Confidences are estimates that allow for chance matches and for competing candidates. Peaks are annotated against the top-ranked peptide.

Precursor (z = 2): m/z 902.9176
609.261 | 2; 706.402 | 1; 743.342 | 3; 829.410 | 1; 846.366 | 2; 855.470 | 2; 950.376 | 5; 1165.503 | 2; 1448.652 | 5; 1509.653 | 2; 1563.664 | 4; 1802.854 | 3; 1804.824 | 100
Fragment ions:
y4 609.261
y14++ 846.366
b8 855.470
y7 950.376
y9 1165.503
y12 1448.652
y13 1563.664
p 1804.824
Shortlist:
1. IKDPDASKPEDW(kyn)DER: long shot, 35%
Precursor neutral mass: 1803.821 Da

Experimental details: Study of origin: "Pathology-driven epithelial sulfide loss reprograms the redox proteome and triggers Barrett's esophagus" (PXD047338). Material from Homo sapiens was analysed. Conditions of this sample: material: esophageal biopsy. The protein sample was treated with trypsin for digestion. Which instrument? timsTOF Pro 2.